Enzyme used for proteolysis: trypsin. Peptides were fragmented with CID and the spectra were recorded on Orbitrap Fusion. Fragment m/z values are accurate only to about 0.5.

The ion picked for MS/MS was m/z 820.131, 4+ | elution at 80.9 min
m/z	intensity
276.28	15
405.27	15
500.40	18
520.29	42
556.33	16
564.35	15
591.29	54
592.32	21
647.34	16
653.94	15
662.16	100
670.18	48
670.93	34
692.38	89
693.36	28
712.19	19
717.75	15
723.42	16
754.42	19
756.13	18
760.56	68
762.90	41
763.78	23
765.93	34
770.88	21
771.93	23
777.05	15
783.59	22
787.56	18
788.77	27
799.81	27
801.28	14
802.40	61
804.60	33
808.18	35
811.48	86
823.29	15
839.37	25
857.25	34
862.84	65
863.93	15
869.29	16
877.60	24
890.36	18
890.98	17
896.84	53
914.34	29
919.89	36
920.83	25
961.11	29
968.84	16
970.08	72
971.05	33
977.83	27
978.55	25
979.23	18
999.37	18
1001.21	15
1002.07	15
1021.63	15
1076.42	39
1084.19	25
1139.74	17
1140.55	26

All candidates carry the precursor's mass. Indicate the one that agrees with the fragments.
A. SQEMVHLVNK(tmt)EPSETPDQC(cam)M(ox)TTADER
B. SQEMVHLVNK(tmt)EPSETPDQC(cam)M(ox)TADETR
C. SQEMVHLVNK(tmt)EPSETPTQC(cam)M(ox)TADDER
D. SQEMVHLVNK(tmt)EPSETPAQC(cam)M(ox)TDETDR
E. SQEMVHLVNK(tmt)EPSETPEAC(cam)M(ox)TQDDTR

It is B, SQEMVHLVNK(tmt)EPSETPDQC(cam)M(ox)TADETR. Ion types: b and y; matched: 22 for A, 26 for B, 11 for C, 11 for D and 13 for E.

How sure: 98%
Peak assignments: y2 (276.28) | y3 (405.27) | y8^2+ (500.40) | y4 (520.29) | y5 (591.29) | y5 13C (592.32) | b15^3+ (647.34) | y6 (692.38) | y6 13C (693.36) | b18^3+ (760.56) | b11^2+ (762.90) | b12^2+ (811.48) | y7 (839.37) | b20^3+ (862.84) | y15^2+ (877.60) | b21^3+ (896.84) | b14^2+ (919.89) | b15-18^2+ (961.11) | b15^2+ (970.08) | y8 (999.37) | y24^3+ or b9-17 (1021.63) | b17^2+ (1076.42) | b18^2+ (1140.55)